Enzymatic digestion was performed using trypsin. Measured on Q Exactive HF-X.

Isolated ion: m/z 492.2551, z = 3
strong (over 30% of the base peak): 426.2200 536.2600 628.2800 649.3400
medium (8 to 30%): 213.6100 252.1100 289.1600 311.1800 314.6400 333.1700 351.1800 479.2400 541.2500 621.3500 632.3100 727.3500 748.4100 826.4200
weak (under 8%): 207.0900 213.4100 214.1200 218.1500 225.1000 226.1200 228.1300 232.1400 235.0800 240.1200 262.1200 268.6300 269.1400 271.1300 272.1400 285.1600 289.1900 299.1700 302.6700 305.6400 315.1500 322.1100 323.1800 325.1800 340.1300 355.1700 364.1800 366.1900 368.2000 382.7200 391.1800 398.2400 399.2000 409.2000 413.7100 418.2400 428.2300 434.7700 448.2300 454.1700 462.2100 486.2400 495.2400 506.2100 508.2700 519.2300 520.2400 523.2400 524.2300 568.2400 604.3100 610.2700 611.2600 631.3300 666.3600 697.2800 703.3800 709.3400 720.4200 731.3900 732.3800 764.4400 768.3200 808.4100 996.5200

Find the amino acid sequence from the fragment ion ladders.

From precursor m/z 492.2551 and charge 3+, the neutral mass comes to 1473.743 Da.

y series, read from the C-terminus, starting from water plus a proton (19.018):
y2 232.1400: +213.1222 = tentatively G + R, or N + V, order unknown
y3 289.1600: +57.0200 = G
y4 426.2200: +137.0600 = H
y5 541.2500: +115.0300 = perhaps D
y6 628.2800: +87.0300 = S
y7 727.3500: +99.0700 = V
y8 826.4200: +99.0700 = V
y10 996.5200: +170.1000 = tentatively A + V, or G + L/I, order unknown
From the last y ion to the whole peptide (MH+): 478.23 = an unread stretch

b fragments, read from the N-terminus, starting with one proton (1.007):
b2 252.1100: +251.1027 = tentatively H + N, order unknown
b3 351.1800: +99.0700 = V
b4 479.2400: +128.0600 = Q
b5 536.2600: +57.0200 = G
b6 649.3400: +113.0800 = L/I
b7 748.4100: +99.0700 = V

Sequence with mass gaps: <251.1027>VQGLVVS<115.0300>HG<213.1222>. I and L are not distinguished.

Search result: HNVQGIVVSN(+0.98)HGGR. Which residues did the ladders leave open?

HN weighs 251.102, for the gap of 251.1027.
N(+0.98) weighs 115.027, for the gap of 115.0300.
GR weighs 213.123, for the gap of 213.1222.
The whole peptide comes to 1473.744 Da, against 1473.743 measured.

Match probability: 99%
What each peak is: 232.1400 y2, 289.1600 y3, 426.2200 y4, 213.6100 y4²⁺, 541.2500 y5, 271.1300 y5²⁺, 628.2800 y6, 314.6400 y6²⁺, 727.3500 y7, 364.1800 y7²⁺, 826.4200 y8, 413.7100 y8²⁺, 996.5200 y10, 252.1100 b2, 351.1800 b3, 479.2400 b4, 240.1200 b4²⁺, 536.2600 b5, 268.6300 b5²⁺, 649.3400 b6, 325.1800 b6²⁺, 748.4100 b7, 272.1400 y3-NH3, 409.2000 y4-NH3, 524.2300 y5-NH3, 610.2700 y6-H2O, 611.2600 y6-NH3, 305.6400 y6-H2O²⁺, 709.3400 y7-H2O, 355.1700 y7-H2O²⁺, 808.4100 y8-H2O, 235.0800 b2-NH3, 333.1700 b3-H2O, 462.2100 b4-NH3, 519.2300 b5-NH3, 631.3300 b6-H2O, 632.3100 b6-NH3, 731.3900 b7-NH3, 366.1900 b7-NH3²⁺, 323.1800 a3, 621.3500 a6, 720.4200 a7, 214.1200 int. NV, 299.1700 int. QGI, 398.2400 int. VQGI, 399.2000 int. NVQG